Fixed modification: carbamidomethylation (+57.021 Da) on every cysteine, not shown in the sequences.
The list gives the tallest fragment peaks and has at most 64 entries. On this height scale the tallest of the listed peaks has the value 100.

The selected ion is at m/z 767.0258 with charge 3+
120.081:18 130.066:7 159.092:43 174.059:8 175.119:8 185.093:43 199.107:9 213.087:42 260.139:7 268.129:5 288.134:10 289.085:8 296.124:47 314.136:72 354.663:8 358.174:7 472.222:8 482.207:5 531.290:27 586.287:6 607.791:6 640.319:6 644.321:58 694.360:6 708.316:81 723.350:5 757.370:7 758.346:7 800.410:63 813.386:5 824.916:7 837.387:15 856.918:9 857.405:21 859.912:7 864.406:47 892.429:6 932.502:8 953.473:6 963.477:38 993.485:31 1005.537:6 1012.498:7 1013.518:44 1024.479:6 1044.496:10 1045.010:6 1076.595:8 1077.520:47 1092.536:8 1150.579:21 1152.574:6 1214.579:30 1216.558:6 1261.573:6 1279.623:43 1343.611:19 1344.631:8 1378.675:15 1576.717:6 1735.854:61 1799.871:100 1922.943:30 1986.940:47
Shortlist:
1. DPTWSAQAVEHNVGVPMM[Oxidation]GTR (0.50)
2. DPTWSAQAVEHNVGVPM[Oxidation]MGTR (0.50)
These differ only in where the modification sits.
Protein match: Maternal protein pumilio isoform X1 (LOC113492886, A0A7E5VDP0)
Protein positions: 273-293
Taxon: Trichoplusia ni
Neutral mass: 2298.056 Da
Marked peaks, taking the likeliest candidate:
159.092,Imm-W
175.119,y1
185.093,a2
199.107,internal PT
213.087,b2
260.139,internal TW-CO
288.134,internal TW
296.124,b3-H2O
314.136,b3
354.663,y6 2+
358.174,internal SAQA
472.222,internal PTWS
482.207,b4-H2O
607.791,y11 2+
644.321,y6-CH4SO
708.316,y6
757.370,y14 2+
800.410,y8-CH4SO
824.916,y16-CH4SO 2+
856.918,y16 2+
864.406,y8
963.477,y9
993.485,y18 2+
1013.518,y10-CH4SO
1077.520,y10
1092.536,y20 2+
1150.579,y11-CH4SO
1214.579,y11
1279.623,y12-CH4SO
1343.611,y12
1735.854,y17-CH4SO
1799.871,y17

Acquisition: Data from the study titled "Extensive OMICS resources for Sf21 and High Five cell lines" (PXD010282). Species listed for the study: Spodoptera frugiperda and Trichoplusia ni. Recorded for this sample: strain: High Five; material: cells; extract: tryptic peptides, high pH reversed-phase prefractionated; method: MaxQuant Andromeda peak list, HCD FTMS. Peptides were produced with trypsin as the protease. The software merged each recognised isotope cluster into one peak at charge 1.